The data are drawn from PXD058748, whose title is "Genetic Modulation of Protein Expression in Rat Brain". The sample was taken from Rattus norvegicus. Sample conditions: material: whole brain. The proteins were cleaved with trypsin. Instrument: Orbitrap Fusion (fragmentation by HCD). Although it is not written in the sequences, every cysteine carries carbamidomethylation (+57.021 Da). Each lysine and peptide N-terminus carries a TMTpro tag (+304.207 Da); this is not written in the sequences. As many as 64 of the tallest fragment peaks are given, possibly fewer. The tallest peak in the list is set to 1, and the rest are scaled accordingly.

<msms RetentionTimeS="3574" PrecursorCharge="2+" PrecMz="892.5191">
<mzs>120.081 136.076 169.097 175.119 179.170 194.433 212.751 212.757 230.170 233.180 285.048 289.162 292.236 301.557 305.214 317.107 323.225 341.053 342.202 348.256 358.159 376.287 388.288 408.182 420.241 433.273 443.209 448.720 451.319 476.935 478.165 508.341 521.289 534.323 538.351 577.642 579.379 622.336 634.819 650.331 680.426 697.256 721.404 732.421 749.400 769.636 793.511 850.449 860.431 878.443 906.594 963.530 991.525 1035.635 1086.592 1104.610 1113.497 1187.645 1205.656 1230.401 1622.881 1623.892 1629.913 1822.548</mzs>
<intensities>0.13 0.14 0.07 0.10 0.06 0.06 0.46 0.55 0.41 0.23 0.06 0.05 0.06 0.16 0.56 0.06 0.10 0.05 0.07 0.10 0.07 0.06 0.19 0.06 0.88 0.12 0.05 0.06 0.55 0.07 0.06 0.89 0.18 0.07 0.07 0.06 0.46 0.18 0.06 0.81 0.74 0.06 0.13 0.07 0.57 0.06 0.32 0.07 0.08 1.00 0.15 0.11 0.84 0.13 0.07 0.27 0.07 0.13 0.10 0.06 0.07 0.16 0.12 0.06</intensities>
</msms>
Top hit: DTEVELLTAGK
Conf.: 99%
Lower-ranked matches: none found
Modified residues: only the fixed ones
Matched intensity: 68%
Bonds covered: 10 of 10
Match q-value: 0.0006
Organism: Rattus norvegicus
Residues whose order the peaks leave open: none
Assigned peaks: {"b5": 878.443, "y2": 508.341, "b1": 420.241, "b6": 991.525, "b3": 650.331, "y4": 680.426, "b4": 749.400, "whole tag": 305.214, "y1": 451.319, "y3": 579.379, "y5": 793.511, "b7": 1104.610, "b2": 521.289, "a3": 622.336, "y6": 906.594, "b8-H2O": 1187.645, "a4": 721.404, "y7": 1035.635, "a6": 963.530, "b8": 1205.656, "b5-H2O": 860.431, "internal VEL": 342.202, "a5": 850.449, "internal EVE": 358.159, "b7-H2O": 1086.592}